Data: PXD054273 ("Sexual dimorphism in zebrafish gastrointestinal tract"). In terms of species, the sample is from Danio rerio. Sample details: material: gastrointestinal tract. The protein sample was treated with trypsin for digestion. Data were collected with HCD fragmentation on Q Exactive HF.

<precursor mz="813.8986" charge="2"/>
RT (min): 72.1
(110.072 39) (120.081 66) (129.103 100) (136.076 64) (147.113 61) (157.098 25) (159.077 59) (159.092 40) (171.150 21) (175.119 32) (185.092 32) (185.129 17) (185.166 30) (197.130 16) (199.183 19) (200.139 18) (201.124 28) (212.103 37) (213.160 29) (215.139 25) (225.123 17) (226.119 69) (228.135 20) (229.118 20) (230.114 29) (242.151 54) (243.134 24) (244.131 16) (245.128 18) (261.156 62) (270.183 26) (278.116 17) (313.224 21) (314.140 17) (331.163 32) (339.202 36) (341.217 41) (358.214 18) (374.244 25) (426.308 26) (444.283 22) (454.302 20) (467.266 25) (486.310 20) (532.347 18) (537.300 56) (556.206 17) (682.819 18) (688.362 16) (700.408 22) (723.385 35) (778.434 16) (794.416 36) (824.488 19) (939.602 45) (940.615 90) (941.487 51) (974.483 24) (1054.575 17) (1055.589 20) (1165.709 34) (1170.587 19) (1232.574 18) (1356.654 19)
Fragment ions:
m/z 147.113: y_1
m/z 261.156: y_2
m/z 374.244: y_3
m/z 537.300: y_4
m/z 723.385: y_5
m/z 794.416: y_6
m/z 941.487: y_7
m/z 1054.575: y_8
m/z 159.077: b_2
m/z 230.114: b_3
m/z 129.103: y_1-H2O
m/z 244.131: y_2-NH3
m/z 212.103: b_3-H2O
m/z 556.206: b_7-NH3
m/z 120.081: Imm-F
m/z 136.076: Imm-Y
m/z 159.092: Imm-W
Shortlist:
1. TGAGGNDIFAWYLNK	99%
PTMs: none; Calculated monoisotopic mass: 1625.7838 Da; Backbone bonds with an ion: 10 of 14; Source protein: Si:dkey-30j10.5 (si:dkey-30j10.5, E9QED5); Precursor neutral mass: 1625.783 Da; Stretches of unproven order: T1-G2, G4-D7